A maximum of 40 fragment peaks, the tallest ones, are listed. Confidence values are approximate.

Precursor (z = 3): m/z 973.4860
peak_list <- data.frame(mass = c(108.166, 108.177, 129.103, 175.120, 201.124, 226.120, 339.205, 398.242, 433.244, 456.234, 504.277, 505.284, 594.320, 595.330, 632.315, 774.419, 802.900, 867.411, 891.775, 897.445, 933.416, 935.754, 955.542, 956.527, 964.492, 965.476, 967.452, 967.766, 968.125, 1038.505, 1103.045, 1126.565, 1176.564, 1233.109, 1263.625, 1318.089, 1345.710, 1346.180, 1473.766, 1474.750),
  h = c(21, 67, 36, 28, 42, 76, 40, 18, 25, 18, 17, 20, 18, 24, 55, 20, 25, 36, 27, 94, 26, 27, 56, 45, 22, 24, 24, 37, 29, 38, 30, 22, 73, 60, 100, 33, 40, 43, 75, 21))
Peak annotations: 175.120 -> y1 +R, 1126.565 -> y9, 1038.505 -> y17++, 1103.045 -> y18++ +E, 1176.564 -> y19++ +F, 1233.109 -> y20++ +L, 897.445 -> y22+++ +PQ, 201.124 -> a2
Ranked matches:
- DIPQLFESQEYINSKNEIIETHDR, high, 90%
Elemental formula: C127H196N34O45; Calculated mass: 2917.4094 Da; Error: +9.2 ppm; Share of listed intensity explained: 25%; Bonds covered: 7 of 23; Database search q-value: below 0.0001; Residues whose order the peaks leave open: D1-I2, P3-Q4, S8-K15, N16-D23

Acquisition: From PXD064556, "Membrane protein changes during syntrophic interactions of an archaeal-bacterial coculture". Organisms in this study: Nitratidesulfovibrio vulgaris str. Hildenborough and Methanococcus maripaludis S2. Conditions of this sample: material: whole cells; medium: CCMA medium, anaerobic, 37 °C; time: stationary phase. The peptides come from proteins digested with trypsin. Recorded with HCD fragmentation (instrument: Orbitrap Exploris 480).